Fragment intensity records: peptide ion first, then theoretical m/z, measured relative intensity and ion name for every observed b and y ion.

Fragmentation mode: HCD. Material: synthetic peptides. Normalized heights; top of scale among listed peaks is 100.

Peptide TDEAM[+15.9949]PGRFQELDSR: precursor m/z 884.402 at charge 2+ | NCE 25
175.119	3	y_1
262.151	100	y_2
490.262	5	y_4
564.197	3	b_5
602.807	4	y_10²⁺
711.843	10	y_12²⁺
776.365	75	y_13²⁺
1278.542	3	b_11
1506.653	59	b_13
1593.685	3	b_14

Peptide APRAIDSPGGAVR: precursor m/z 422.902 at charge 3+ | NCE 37
163.103	1	b_3²⁺
169.097	1	b_2
175.119	19	y_1
274.187	4	y_2
278.664	21	y_6²⁺
312.677	1	b_6²⁺
322.180	1	y_7²⁺
325.198	10	b_3
345.224	3	y_3
396.235	7	b_4
402.246	20	y_4
459.267	100	y_5
509.319	7	b_5
556.320	33	y_6
598.331	2	y_12²⁺
624.346	56	b_6
643.352	5	y_7
711.378	16	b_7
758.379	1	y_8

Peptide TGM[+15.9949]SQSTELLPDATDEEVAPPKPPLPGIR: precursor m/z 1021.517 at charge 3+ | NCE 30
159.076	4	b_2
175.119	16	y_1
306.112	17	b_3
375.237	6	y_7²⁺
393.144	10	b_4
442.277	22	y_4
521.202	15	b_5
536.337	44	y_10²⁺
571.856	4	y_11²⁺
608.234	6	b_6
621.390	3	y_12²⁺
652.414	6	y_6
749.467	79	y_7
838.325	4	b_8
893.989	6	y_17²⁺
951.409	11	b_9
974.615	12	y_9
1000.028	67	y_19²⁺
1056.570	18	y_20²⁺
1064.493	11	b_10
1071.667	100	y_10
1113.112	6	y_21²⁺
1142.704	23	y_11
1177.634	5	y_22²⁺
1228.158	5	y_23²⁺
1241.773	9	y_12
1271.674	6	y_24²⁺
1999.049	4	y_19

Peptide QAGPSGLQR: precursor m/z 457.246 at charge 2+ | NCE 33
175.119	24	y_1
200.103	11	b_2
257.124	3	b_3
303.178	16	y_2
329.188	29	y_6²⁺
357.698	5	y_7²⁺
416.262	10	y_3
473.283	47	y_4
560.315	56	y_5
657.368	35	y_6
714.389	100	y_7
739.373	1	b_8
785.426	20	y_8

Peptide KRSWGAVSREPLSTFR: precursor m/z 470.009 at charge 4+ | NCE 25
175.119	4	y_1
255.637	2	y_4²⁺
279.661	3	b_4²⁺
312.179	10	y_5²⁺
322.187	4	y_2
343.690	10	b_6²⁺
360.706	6	y_6²⁺
386.544	12	b_10³⁺
393.224	5	b_7²⁺
397.888	5	y_10³⁺
418.895	4	b_11³⁺
421.567	6	y_11³⁺
423.235	10	y_3
440.574	3	y_12³⁺
456.590	12	b_12³⁺
503.277	7	y_8²⁺
510.267	51	y_4
546.793	100	y_9²⁺
579.312	7	b_10²⁺
583.645	8	y_15³⁺
596.328	84	y_10²⁺
623.351	5	y_5
631.846	48	y_11²⁺
660.357	29	y_12²⁺
686.373	3	b_6
720.404	7	y_6

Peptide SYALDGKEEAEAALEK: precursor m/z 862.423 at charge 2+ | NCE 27
147.113	24	y_1
251.103	48	b_2
276.155	36	y_2
322.140	100	b_3
389.239	27	y_3
435.224	15	b_4
460.277	19	y_4
531.314	27	y_5
532.748	2	b_10²⁺
550.251	22	b_5
559.290	1	y_10²⁺
587.801	20	y_11²⁺
597.270	16	b_11²⁺
607.272	5	b_6
632.788	32	b_12²⁺
645.315	25	y_12²⁺
660.356	12	y_6
668.307	22	b_13²⁺
701.857	54	y_13²⁺
724.849	3	b_14²⁺
731.393	21	y_7
735.367	8	b_7
737.375	96	y_14²⁺
789.370	3	b_15²⁺
818.907	11	y_15²⁺
860.436	21	y_8
864.410	13	b_8
989.479	50	y_9
993.452	12	b_9
1064.490	8	b_10
1117.573	13	y_10
1174.595	56	y_11
1193.532	12	b_11
1264.569	11	b_12
1289.622	58	y_12
1335.606	25	b_13
1402.706	16	y_13
1448.690	17	b_14
1473.743	12	y_14
1577.733	13	b_15

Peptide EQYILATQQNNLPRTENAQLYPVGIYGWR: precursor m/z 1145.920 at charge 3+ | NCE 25
175.119	8	y_1
258.108	29	b_2
421.172	36	b_3
474.259	6	y_8²⁺
534.256	19	b_4
647.340	10	b_5
718.377	5	b_6
751.389	12	y_6
819.425	5	b_7
947.510	56	y_8
1010.524	76	y_17²⁺
1067.066	16	y_18²⁺
1110.573	24	y_9
1124.087	15	y_19²⁺
1181.109	23	y_20²⁺
1223.657	12	y_10
1245.125	38	b_21²⁺
1245.138	38	y_21²⁺
1309.167	38	y_22²⁺
1351.716	18	y_11
1359.691	76	y_23²⁺
1395.209	100	y_24²⁺
1416.712	6	b_12
1451.752	74	y_25²⁺
1508.294	20	y_26²⁺
1589.825	16	y_27²⁺

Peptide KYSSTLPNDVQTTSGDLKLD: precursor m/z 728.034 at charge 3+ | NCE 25
134.045	10	y_1
247.129	36	y_2
375.224	23	y_3
389.211	6	b_7²⁺
424.722	6	y_8²⁺
475.245	8	y_9²⁺
488.308	12	y_4
503.746	41	b_9²⁺
539.275	28	y_10²⁺
553.280	19	b_10²⁺
567.277	8	b_5
588.809	5	y_11²⁺
603.335	17	y_5
617.309	6	b_11²⁺
646.322	4	y_12²⁺
660.356	39	y_6
667.833	17	b_12²⁺
680.361	100	b_6
703.344	4	y_13²⁺
718.357	10	b_13²⁺
747.388	51	y_7
751.870	40	y_14²⁺
847.897	6	b_16²⁺
848.436	44	y_8
891.457	7	b_8
904.439	8	b_17²⁺
949.484	50	y_9
968.487	8	b_18²⁺
1006.484	52	b_9
1025.029	7	b_19²⁺
1077.542	31	y_10
1105.552	30	b_10
1233.611	12	b_11

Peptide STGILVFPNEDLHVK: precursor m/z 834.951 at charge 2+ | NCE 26
147.113	3	y_1
189.087	3	b_2
246.108	15	b_3
246.181	2	y_2
359.193	35	b_4
383.240	6	y_3
472.277	34	b_5
476.248	4	y_8²⁺
496.324	6	y_4
549.783	10	y_9²⁺
571.345	24	b_6
599.317	2	y_10²⁺
611.351	3	y_5
655.859	10	y_11²⁺
712.401	2	y_12²⁺
718.413	10	b_7
740.394	2	y_6
740.912	4	y_13²⁺
791.435	1	y_14²⁺
854.437	4	y_7
951.489	95	y_8
1098.558	100	y_9
1197.626	45	y_10
1310.710	29	y_11
1423.722	2	b_13
1480.816	1	y_13
1522.790	2	b_14

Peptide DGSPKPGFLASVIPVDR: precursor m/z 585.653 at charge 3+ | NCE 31
173.056	2	b_2
175.119	11	y_1
243.637	15	y_4²⁺
260.088	5	b_3
290.146	1	y_2
300.179	4	y_5²⁺
389.214	3	y_3
393.693	5	b_8²⁺
450.235	9	b_9²⁺
485.235	2	b_5
485.753	8	b_10²⁺
486.267	100	y_4
529.269	5	b_11²⁺
599.351	42	y_5
635.861	2	y_12²⁺
639.310	2	b_7
698.420	13	y_6
748.435	2	y_14²⁺
785.452	26	y_7
786.378	23	b_8
856.489	14	y_8
899.462	12	b_9
969.573	3	y_9
970.499	5	b_10
1057.531	6	b_11
1156.600	7	b_12
1269.684	1	b_13

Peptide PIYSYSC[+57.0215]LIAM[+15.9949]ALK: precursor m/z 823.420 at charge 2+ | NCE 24
147.113	19	y_1
211.144	100	b_2
260.197	8	y_2
331.234	15	y_3
374.207	58	b_3
461.239	35	b_4
478.269	16	y_4
549.307	48	y_5
593.304	4	y_10²⁺
624.303	19	b_5
662.391	25	y_6
711.335	11	b_6
718.352	34	y_12²⁺
774.894	8	y_13²⁺
775.475	15	y_7
871.365	4	b_7
935.505	36	y_8
984.450	14	b_8
1022.537	94	y_9
1097.534	21	b_9
1168.571	10	b_10
1185.601	42	y_10
1272.633	70	y_11
1315.606	5	b_11
1386.643	5	b_12
1435.696	91	y_12
1499.727	6	b_13
1548.780	4	y_13

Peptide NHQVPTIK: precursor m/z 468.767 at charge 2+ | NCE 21
147.113	38	y_1
252.109	100	b_2
260.197	5	y_2
361.245	17	y_3
380.168	22	b_3
411.745	49	y_7²⁺
458.297	43	y_4
479.236	35	b_4
557.366	36	y_5
677.337	6	b_6
685.424	86	y_6
790.421	25	b_7

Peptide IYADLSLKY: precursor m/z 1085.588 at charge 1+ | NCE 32
277.155	50	b_2
310.176	56	y_2
348.192	18	b_3
423.260	19	y_3
463.219	100	b_4
510.292	32	y_4
576.303	16	b_5
623.376	23	y_5
663.335	29	b_6
738.403	10	y_6
776.419	8	b_7
809.440	10	y_7
904.514	5	b_8
972.504	6	y_8